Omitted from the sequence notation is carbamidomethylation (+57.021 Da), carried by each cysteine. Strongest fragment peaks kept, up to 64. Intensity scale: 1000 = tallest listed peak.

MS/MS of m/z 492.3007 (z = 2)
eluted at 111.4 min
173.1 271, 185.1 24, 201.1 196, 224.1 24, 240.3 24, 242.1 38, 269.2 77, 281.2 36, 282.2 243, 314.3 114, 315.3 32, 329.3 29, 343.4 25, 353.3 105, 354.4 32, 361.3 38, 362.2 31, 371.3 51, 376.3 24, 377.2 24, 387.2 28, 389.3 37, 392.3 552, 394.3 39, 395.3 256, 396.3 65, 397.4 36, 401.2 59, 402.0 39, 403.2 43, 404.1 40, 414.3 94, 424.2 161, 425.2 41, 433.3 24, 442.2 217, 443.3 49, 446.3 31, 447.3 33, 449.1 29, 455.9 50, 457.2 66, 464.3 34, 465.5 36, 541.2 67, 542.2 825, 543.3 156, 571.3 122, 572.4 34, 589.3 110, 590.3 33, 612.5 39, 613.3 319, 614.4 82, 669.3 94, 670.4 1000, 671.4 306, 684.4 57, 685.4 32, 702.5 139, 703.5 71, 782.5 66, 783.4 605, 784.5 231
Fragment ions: a(2) = 173.1, y(1) = 185.1, b(2) = 201.1, y(2) = 282.2, b(3) = 314.3, b(4) = 371.3, y(3)-H2O = 377.2, y(7)^2 = 392.3, y(3) = 395.3, y(3) isotope = 396.3, b(5)-H2O = 424.2, b(5)-H2O isotope = 425.2, b(5) = 442.2, b(5) isotope = 443.3, y(4) = 542.2, y(4) isotope = 543.3, b(6)-H2O = 571.3, b(6)-H2O isotope = 572.4, b(6) = 589.3, b(6) isotope = 590.3, y(5) = 613.3, y(5) isotope = 614.4, y(6) = 670.4, y(6) isotope = 671.4, b(7)-H2O = 684.4, b(7)-H2O isotope = 685.4, b(7) = 702.5, b(7) isotope = 703.5, y(7) = 783.4, y(7) isotope = 784.5
Candidate peptides: {"SLLGAFIPR[Label:13C(6)15N(4)]": "99%"}
Modifications: a heavy SILAC label on R9; Monoisotopic mass: 982.5839 Da; Protein: Testican-1 (SPOCK1, Q08629); Organism: Homo sapiens; Measured neutral mass: 982.587 Da; Stretches of unproven order: S1-L2

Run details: The sample analysed here came from Homo sapiens. Sample conditions: strain: RPE-1; material: cell lysate; extract: GFP nanotrap immunoprecipitation; silac channels: GFP (light), GFP-SNX3 (medium), GFP-SNX12 (heavy). The protease here was trypsin. Fragmentation: CID; instrument: LTQ Orbitrap Velos. Fragment m/z values are accurate only to about 0.5.